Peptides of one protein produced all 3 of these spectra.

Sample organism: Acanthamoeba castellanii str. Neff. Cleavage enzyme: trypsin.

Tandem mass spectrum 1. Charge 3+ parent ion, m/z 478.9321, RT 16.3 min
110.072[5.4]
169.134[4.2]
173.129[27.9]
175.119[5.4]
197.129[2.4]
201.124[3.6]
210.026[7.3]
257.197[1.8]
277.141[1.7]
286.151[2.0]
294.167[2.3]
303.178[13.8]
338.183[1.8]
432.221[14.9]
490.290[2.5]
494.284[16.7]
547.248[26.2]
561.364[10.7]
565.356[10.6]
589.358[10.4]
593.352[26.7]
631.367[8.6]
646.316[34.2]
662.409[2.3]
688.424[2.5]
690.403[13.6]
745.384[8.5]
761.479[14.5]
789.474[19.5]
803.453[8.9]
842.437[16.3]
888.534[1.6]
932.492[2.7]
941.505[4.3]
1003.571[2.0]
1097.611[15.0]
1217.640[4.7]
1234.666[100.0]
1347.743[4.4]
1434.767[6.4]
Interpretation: SLHRVPVVDEQR, probability 0.99
Fragment ions: 1234.666: y10, 646.316: y5, 173.129: a2, 593.352: b5, 547.248: y4, 789.474: b7, 494.284: b4, 842.437: y7, 1097.611: y9, 432.221: y3, 761.479: a7, 303.178: y2, 690.403: b6, 565.356: a5, 745.384: y6, 175.119: y1, 110.072: imm. H, 1217.640: y10-17, 1347.743: y11, 941.505: y8, 169.134: internal VP-28, 201.124: b2, 490.290: internal HRVP, 197.129: internal VP, 294.167: internal HR, 662.409: a6, 1003.571: b9, 286.151: y2-17, 338.183: b3, 888.534: b8

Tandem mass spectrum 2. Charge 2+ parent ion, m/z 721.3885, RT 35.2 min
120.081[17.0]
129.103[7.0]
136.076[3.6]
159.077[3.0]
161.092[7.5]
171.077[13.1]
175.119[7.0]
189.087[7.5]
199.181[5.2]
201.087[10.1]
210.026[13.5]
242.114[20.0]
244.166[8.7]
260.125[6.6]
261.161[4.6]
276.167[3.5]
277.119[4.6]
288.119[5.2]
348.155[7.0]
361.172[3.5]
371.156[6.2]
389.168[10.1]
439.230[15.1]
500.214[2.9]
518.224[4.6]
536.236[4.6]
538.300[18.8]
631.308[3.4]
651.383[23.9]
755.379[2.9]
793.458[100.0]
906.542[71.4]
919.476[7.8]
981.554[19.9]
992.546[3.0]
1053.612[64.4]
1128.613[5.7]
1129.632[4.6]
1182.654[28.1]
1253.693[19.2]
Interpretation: TSAEFLAALVYTR, probability 0.99
Fragment ions: 793.458: y7, 906.542: y8, 1053.612: y9, 1182.654: y10, 651.383: y5, 242.114: b3-18, 1253.693: y11, 538.300: y4, 120.081: imm. F, 439.230: y3, 171.077: b2-18, 201.087: internal AE, 389.168: b4, 161.092: a2, 189.087: b2, 175.119: y1, 348.155: internal AEF, 260.125: b3, 371.156: b4-18, 288.119: internal SAE, 261.161: internal FL, 277.119: internal EF, 518.224: b5-18, 536.236: b5, 136.076: imm. Y, 361.172: a4, 276.167: y2, 631.308: b6-18, 159.077: internal SA

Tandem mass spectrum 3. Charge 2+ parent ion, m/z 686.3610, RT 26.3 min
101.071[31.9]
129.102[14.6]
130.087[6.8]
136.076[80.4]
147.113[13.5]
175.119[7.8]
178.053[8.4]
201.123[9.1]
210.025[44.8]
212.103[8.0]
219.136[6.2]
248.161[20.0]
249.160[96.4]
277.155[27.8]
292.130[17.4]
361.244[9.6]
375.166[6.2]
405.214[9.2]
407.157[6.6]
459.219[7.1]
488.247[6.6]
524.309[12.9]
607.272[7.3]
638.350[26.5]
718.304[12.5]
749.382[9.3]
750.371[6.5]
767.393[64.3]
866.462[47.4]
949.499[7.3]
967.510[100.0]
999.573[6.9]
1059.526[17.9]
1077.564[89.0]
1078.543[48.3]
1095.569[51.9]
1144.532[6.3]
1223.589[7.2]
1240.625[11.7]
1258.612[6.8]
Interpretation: LYQTVENYITK, probability 0.99
Fragment ions: 967.510: y8, 249.160: a2, 1077.564: y9-18, 136.076: imm. Y, 767.393: y6, 1095.569: y9, 1078.543: y9-17, 866.462: y7, 101.071: imm. Q, 277.155: b2, 638.350: y5, 248.161: y2, 292.130: internal YQ, 129.102: y1-18, 147.113: y1, 524.309: y4, 1240.625: y10-18, 361.244: y3, 749.382: y6-18, 405.214: b3, 201.123: internal TV, 949.499: y8-18, 130.087: y1-17, 488.247: b4-18, 407.157: internal ENY, 750.371: y6-17

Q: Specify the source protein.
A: CBS domain containing protein (ACA1_382260, L8GVX6).

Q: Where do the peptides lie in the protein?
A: TSAEFLAALVYTR (58-70), SLHRVPVVDEQR (193-204), LYQTVENYITK (299-309).

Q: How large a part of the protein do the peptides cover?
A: Coverage by residue: 36 of 372 (10%).